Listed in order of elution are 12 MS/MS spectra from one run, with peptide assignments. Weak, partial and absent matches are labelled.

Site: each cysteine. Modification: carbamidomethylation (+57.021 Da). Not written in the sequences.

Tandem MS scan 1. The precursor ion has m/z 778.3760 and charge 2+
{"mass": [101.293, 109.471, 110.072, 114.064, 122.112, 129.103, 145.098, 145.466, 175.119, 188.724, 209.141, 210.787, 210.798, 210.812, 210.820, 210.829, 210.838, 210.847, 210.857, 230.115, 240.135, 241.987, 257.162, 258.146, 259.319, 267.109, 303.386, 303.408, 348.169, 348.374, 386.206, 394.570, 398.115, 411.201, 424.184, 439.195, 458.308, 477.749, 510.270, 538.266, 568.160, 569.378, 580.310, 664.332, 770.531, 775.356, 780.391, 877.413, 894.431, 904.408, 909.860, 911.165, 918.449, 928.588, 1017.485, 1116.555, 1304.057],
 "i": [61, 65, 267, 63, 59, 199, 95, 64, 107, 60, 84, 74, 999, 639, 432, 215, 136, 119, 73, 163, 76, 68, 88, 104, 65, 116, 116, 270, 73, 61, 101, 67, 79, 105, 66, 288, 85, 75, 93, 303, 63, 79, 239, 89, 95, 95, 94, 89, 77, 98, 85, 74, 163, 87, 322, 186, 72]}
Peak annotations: 775.356 y6, 904.408 y7, 1017.485 y8, 1116.555 y9, 439.195 b4, 538.266 b5, 780.391 b7, 894.431 b8, 129.103 y1-H2O, 257.162 y2-H2O, 258.146 y2-NH3, 386.206 y3-H2O, 877.413 b8-NH3, 145.098 a2, 411.201 a4, 510.270 a5, 110.072 Imm-H
Interpretation: TAEHVIENQEEQK isolated at M+1 (prob. 90%)

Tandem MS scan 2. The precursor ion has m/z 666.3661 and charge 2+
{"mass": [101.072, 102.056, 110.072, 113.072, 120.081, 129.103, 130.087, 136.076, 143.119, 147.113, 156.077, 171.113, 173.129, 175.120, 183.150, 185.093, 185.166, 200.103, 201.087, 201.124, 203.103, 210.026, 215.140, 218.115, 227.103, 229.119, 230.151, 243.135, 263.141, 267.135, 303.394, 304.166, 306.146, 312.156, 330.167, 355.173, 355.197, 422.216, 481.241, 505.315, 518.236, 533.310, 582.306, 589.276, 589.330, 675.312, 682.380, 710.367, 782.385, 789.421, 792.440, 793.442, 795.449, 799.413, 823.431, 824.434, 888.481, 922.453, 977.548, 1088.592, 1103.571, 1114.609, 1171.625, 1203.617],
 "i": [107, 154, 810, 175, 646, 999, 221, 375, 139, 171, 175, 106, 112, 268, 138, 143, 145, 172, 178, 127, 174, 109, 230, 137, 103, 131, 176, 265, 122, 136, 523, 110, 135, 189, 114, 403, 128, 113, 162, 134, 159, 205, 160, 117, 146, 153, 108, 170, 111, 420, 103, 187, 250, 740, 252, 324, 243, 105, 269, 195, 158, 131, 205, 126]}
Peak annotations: 218.115 y2, 355.173 y3, 518.236 y4, 589.276 y5, 799.413 y7, 1203.617 y11, 230.151 b2, 533.310 b5, 977.548 b9, 1114.609 b10, 200.103 y2-H2O, 201.087 y2-NH3, 782.385 y7-NH3, 505.315 a5, 304.166 int(FGV), 306.146 int(TFG), 582.306 int(PIAYH), 710.367 int(PIAYHQ), 101.072 Imm-Q, 110.072 Imm-H, 120.081 Imm-F, 136.076 Imm-Y
Interpretation: KTFGVPIAYHQA (prob. 90%)
Precursor mass error: +10.7 ppm

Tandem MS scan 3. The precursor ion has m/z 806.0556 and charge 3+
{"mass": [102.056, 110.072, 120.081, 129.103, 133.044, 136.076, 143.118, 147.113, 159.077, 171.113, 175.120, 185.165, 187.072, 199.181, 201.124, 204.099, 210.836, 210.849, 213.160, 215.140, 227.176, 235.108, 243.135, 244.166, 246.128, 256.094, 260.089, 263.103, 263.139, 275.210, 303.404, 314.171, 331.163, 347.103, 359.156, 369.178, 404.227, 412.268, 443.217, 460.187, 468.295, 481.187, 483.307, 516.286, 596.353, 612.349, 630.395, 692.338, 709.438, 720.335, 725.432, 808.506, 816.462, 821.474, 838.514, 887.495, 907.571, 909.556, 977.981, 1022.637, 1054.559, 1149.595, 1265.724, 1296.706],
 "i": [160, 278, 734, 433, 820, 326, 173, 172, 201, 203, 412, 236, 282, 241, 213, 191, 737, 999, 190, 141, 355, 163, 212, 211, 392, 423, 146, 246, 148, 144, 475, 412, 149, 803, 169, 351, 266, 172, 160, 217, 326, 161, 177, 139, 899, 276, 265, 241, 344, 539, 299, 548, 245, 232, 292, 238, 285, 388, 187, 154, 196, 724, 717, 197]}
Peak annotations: 147.113 y1, 275.210 y2, 412.268 y3, 483.307 y4, 612.349 y5, 725.432 y6, 838.514 y7, 909.556 y8, 1022.637 y9, 1296.706 y11, 977.981 y17++, 187.072 b2, 347.103 b3, 460.187 b4, 129.103 y1-H2O, 159.077 a2, 314.171 int(IEA), 102.056 Imm-E, 110.072 Imm-H, 133.044 Imm-C(cam)
Interpretation: DACIVEN[Deamidated]GEENCLALIEAHKK isolated at M+2 (prob. 90%)

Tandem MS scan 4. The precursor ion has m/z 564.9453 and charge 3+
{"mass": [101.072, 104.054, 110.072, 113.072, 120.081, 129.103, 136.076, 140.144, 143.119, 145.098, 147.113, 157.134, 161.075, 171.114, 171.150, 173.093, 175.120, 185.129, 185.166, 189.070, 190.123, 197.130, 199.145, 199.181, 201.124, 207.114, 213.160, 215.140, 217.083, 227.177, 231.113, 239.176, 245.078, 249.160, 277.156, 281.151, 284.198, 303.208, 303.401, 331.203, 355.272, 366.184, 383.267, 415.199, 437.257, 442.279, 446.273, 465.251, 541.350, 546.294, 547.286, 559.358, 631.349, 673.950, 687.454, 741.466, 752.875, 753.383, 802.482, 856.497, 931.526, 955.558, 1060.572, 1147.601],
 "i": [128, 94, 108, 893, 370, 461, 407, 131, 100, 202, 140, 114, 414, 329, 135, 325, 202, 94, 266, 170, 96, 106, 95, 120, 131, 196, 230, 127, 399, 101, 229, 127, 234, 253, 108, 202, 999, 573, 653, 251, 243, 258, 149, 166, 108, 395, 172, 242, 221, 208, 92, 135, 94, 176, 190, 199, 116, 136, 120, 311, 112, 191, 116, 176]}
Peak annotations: 175.120 y1, 446.273 y4, 559.358 y5, 687.454 y6, 802.482 y7, 931.526 y8, 1060.572 y9, 1147.601 y10, 752.875 y13++, 189.070 b2, 541.350 y5-H2O, 161.075 a2, 104.054 Imm-M, 753.383 y13++ iso1
Interpretation: GMDELSEEDKLTVAR (prob. 99%)
Precursor mass error: +6.2 ppm

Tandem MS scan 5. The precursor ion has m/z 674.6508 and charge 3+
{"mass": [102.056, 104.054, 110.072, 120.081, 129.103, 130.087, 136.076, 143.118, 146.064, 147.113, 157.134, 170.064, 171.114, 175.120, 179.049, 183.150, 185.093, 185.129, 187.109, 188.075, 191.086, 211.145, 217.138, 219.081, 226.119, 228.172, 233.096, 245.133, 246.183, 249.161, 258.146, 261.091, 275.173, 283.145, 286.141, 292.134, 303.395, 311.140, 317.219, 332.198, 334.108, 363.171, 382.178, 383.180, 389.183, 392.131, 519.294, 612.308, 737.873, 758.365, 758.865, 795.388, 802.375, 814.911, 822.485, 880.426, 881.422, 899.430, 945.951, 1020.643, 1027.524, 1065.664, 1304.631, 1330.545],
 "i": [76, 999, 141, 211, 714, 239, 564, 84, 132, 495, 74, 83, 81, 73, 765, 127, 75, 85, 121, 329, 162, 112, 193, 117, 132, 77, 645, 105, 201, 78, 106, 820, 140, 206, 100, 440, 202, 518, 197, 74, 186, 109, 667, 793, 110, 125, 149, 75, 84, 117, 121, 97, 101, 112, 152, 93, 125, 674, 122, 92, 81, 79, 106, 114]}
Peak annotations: 147.113 y1, 275.173 y3, 802.375 y7, 899.430 y8, 1027.524 y9, 1304.631 y11, 737.873 y13++, 795.388 y14++, 945.951 y17++, 219.081 b2, 334.108 b3, 129.103 y1-H2O, 130.087 y1-NH3, 258.146 y3-NH3, 881.422 y8-H2O, 191.086 a2, 286.141 int(DGI), 519.294 int(IYNK), 102.056 Imm-E, 104.054 Imm-M, 136.076 Imm-Y
Interpretation: MSDVDGIYNKPPWEDGAK (prob. 99%)
Precursor mass error: +5.2 ppm

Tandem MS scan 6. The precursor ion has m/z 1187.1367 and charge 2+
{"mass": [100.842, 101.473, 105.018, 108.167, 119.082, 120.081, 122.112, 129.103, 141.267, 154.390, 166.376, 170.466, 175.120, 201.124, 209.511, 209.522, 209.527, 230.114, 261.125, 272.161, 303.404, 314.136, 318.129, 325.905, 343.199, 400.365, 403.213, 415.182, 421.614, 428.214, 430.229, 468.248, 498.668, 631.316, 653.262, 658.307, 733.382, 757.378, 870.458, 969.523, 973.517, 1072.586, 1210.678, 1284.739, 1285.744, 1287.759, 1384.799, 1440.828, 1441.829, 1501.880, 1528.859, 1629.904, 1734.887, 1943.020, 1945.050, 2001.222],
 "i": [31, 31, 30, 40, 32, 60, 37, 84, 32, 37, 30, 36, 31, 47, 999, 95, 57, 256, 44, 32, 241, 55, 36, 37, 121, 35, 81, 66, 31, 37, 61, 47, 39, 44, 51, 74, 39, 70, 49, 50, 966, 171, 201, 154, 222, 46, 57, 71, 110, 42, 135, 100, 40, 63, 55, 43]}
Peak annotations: 175.120 y1, 403.213 y3, 973.517 y9, 1072.586 y10, 1284.739 y12, 1440.828 y14, 230.114 b2, 343.199 b3, 430.229 b4, 314.136 int(PSE), 318.129 int(SET), 415.182 int(PSET), 1285.744 y12 iso1, 1441.829 y14 iso1
Interpretation: TQLSPSETSGVVLVPATTVTPMR isolated at M+2 (prob. 90%)

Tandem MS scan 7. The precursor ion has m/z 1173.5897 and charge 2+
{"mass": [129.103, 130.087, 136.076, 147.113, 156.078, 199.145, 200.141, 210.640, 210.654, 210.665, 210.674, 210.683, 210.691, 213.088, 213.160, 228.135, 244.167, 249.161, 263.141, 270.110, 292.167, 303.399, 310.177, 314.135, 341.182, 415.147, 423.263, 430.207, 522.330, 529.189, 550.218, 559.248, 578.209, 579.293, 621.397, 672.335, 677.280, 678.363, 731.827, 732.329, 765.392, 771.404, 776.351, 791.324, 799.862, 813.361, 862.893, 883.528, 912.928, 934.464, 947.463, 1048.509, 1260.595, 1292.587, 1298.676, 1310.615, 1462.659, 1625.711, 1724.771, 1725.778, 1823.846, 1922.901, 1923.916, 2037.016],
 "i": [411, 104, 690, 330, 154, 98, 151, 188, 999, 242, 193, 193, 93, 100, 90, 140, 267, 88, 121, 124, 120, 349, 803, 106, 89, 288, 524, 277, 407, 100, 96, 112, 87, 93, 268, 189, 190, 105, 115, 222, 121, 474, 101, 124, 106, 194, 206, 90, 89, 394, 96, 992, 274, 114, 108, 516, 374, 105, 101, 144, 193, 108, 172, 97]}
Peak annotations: 147.113 y1, 310.177 y2, 423.263 y3, 522.330 y4, 621.397 y5, 883.528 y7, 430.207 b4, 559.248 b5, 672.335 b6, 771.404 b7, 934.464 b8, 1048.509 b9, 1260.595 b11, 1462.659 b13, 731.827 b13++, 1625.711 b14, 813.361 b14++, 1724.771 b15, 862.893 b15++, 1823.846 b16, 1922.901 b17, 129.103 y1-H2O, 130.087 y1-NH3, 292.167 y2-H2O, 199.145 int(VV), 213.088 int(PD), 213.160 int(IV), 263.141 int(VY), 415.147 int(PDSD), 578.209 int(PDSDY), 677.280 int(PDSDYV), 136.076 Imm-Y, 732.329 b13++ iso1, 1725.778 b15 iso1, 1923.916 b17 iso1
Interpretation: RGTDEIVYNPDSDYVVVIYK isolated at M+1 (prob. 99%)

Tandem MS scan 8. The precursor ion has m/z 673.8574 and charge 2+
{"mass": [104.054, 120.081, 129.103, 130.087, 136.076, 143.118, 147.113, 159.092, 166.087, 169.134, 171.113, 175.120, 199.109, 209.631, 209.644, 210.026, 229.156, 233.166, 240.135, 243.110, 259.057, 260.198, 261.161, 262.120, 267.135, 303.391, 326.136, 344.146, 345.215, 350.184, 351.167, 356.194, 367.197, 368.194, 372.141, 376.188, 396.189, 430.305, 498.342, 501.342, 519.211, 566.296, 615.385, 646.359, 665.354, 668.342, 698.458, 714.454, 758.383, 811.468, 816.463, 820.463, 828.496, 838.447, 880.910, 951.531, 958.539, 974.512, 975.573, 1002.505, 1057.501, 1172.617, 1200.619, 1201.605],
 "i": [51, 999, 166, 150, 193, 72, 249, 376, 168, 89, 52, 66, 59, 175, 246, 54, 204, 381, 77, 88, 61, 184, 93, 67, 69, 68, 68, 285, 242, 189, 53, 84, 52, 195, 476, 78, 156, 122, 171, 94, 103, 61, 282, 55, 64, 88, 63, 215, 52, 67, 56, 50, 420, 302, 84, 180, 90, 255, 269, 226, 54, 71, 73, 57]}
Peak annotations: 147.113 y1, 260.198 y2, 430.305 y4, 501.342 y5, 615.385 y6, 714.454 y7, 828.496 y8, 975.573 y9, 259.057 b2, 372.141 b3, 519.211 b4, 129.103 y1-H2O, 130.087 y1-NH3, 811.468 y8-NH3, 958.539 y9-NH3, 344.146 a3, 143.118 int(GI-CO), 171.113 int(GI), 233.166 int(LF-CO), 243.110 int(NAG), 261.161 int(LF), 262.120 int(FN), 356.194 int(NAGI), 376.188 int(DLF), 120.081 Imm-F
Interpretation: [Formyl]-DDLFNVNAGIIK (prob. 85%); something else (prob. 15%)
Precursor mass error: +9.2 ppm

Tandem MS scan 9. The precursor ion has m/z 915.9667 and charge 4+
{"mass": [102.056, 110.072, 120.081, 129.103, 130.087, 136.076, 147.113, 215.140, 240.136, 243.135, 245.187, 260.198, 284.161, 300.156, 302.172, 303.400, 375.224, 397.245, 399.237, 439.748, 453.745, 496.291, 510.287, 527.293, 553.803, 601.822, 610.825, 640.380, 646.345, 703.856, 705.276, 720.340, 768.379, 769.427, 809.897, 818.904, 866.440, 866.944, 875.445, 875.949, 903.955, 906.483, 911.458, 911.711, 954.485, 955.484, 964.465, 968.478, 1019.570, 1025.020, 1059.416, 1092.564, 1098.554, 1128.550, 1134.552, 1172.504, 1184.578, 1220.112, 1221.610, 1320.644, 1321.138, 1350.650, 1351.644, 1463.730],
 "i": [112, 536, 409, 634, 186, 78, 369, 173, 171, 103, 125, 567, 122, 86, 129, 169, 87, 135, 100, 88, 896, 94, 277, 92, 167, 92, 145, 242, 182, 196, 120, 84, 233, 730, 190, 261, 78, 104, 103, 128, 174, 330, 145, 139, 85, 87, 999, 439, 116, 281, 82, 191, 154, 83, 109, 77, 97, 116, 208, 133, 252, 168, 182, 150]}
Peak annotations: 147.113 y1, 260.198 y2, 375.224 y3, 720.340 y6, 964.465 y8, 1092.564 y9, 1221.610 y10, 1350.650 y11, 1463.730 y12, 955.484 y16++, 1184.578 y20++, 1320.644 y23++, 527.293 b4, 640.380 b5, 769.427 b6, 906.483 b7, 453.745 b7++, 1019.570 b8, 510.287 b8++, 553.803 b9++, 610.825 b10++, 646.345 b11++, 703.856 b12++, 768.379 b13++, 818.904 b14++, 875.445 b15++, 903.955 b16++, 968.478 b17++, 1025.020 b18++, 1098.554 b19++, 129.103 y1-H2O, 130.087 y1-NH3, 601.822 b10-H2O++, 809.897 b14-H2O++, 866.440 b15-H2O++, 215.140 int(TL), 243.135 int(EL), 300.156 int(LGE), 705.276 int(PFTEDD), 102.056 Imm-E, 110.072 Imm-H, 120.081 Imm-F, 866.944 b15-H2O++ iso1, 875.949 b15++ iso1, 1321.138 y23++ iso1, 1351.644 y11 iso1
Interpretation: RQELIEHLSNADETLGELFLEEKPFTEDDIK isolated at M+2 (prob. 99%)

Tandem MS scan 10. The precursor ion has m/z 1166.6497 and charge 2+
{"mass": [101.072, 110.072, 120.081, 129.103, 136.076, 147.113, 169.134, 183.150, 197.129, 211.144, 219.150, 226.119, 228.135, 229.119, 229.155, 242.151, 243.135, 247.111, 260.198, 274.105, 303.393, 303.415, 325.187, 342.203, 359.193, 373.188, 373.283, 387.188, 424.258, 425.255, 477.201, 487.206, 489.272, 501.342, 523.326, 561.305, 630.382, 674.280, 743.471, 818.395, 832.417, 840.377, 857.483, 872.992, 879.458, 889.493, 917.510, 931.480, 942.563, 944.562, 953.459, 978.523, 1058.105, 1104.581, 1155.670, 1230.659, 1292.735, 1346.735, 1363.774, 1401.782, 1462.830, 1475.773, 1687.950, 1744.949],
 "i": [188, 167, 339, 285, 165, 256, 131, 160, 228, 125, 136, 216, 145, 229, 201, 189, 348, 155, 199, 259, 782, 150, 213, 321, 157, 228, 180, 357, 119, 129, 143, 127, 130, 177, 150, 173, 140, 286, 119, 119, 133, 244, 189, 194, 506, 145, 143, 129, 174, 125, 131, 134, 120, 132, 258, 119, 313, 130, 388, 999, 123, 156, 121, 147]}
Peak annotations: 147.113 y1, 260.198 y2, 373.283 y3, 501.342 y4, 630.382 y5, 743.471 y6, 942.563 y8, 1155.670 y10, 1292.735 y11, 1363.774 y12, 1462.830 y13, 1687.950 y15, 1744.949 y16, 872.992 y16++, 1058.105 y20++, 274.105 b3, 387.188 b4, 129.103 y1-H2O, 1346.735 y12-NH3, 359.193 a4, 325.187 int(PQV), 101.072 Imm-Q, 110.072 Imm-H
Interpretation: TDGLLSGPQVAHNVAQLEQLLK isolated at M+1 (prob. 99%)

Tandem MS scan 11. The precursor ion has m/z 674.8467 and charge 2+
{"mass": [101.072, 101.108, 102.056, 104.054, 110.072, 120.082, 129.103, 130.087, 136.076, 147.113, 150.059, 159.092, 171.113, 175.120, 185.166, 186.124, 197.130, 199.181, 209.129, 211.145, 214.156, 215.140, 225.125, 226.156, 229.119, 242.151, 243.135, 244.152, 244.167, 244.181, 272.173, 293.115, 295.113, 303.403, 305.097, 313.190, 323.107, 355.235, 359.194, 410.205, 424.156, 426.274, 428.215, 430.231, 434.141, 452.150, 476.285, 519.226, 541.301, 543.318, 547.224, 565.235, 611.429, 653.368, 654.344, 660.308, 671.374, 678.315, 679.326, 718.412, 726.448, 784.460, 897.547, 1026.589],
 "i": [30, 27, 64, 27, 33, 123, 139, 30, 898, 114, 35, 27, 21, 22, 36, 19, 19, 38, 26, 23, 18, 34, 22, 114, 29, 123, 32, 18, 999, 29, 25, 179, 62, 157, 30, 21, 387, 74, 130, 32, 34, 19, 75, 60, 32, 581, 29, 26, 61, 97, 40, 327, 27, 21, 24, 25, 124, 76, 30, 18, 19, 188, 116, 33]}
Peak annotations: 147.113 y1, 244.167 y2, 359.194 y3, 430.231 y4, 543.318 y5, 671.374 y6, 784.460 y7, 897.547 y8, 1026.589 y9, 323.107 b2, 452.150 b3, 565.235 b4, 678.315 b5, 129.103 y1-H2O, 130.087 y1-NH3, 226.156 y2-H2O, 653.368 y6-H2O, 654.344 y6-NH3, 305.097 b2-H2O, 434.141 b3-H2O, 547.224 b4-H2O, 660.308 b5-H2O, 295.113 a2, 424.156 a3, 214.156 int(IQ-CO), 215.140 int(EL-CO), 225.125 int(EL-H2O), 242.151 int(IQ), 243.135 int(EL), 293.115 int(YE), 313.190 int(QIA), 355.235 int(LIQ), 426.274 int(IQIA), 428.215 int(QIAD), 101.072 Imm-Q, 101.108 Imm-K, 102.056 Imm-E, 104.054 Imm-M, 136.076 Imm-Y
Interpretation: [Formyl]-MYELIQIADPK (prob. 80%); something else (prob. 20%)

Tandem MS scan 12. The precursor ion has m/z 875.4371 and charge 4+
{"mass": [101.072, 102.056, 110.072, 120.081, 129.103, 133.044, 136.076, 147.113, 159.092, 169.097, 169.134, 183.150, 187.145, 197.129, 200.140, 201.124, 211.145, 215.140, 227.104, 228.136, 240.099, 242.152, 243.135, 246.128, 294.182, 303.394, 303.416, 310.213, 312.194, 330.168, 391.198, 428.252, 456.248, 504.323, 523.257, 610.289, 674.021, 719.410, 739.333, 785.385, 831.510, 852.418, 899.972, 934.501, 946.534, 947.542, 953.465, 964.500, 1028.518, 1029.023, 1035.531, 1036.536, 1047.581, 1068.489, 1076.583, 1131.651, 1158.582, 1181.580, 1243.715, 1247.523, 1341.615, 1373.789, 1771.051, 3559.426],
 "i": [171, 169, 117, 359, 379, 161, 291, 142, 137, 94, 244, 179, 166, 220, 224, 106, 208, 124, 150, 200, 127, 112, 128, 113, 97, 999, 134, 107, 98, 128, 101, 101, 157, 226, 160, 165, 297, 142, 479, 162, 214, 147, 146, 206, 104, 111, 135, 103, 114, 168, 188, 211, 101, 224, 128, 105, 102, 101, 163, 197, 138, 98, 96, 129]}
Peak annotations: 147.113 y1, 523.257 y5, 610.289 y6, 739.333 y7, 852.418 y8, 953.465 y9, 1068.489 y10, 1181.580 y11, 1341.615 y12, 200.140 b2, 428.252 b4, 785.385 b7, 899.972 b16++, 964.500 b17++, 1028.518 b18++, 129.103 y1-H2O, 330.168 int(DTL), 101.072 Imm-Q, 102.056 Imm-E, 120.081 Imm-F, 133.044 Imm-C(cam), 1029.023 b18++ iso1
Interpretation: AKLDNNEPLKQFADTLEQVCIDTIESGAM[Oxidation]TK isolated at M+3 (prob. 98%)

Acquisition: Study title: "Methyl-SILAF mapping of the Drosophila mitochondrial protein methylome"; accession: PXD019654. Source organism: Drosophila melanogaster. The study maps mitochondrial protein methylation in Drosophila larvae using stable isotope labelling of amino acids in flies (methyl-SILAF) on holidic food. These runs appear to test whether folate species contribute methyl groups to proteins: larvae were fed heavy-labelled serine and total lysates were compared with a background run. The peptides come from proteins digested with trypsin. MS2 fragmentation method: HCD.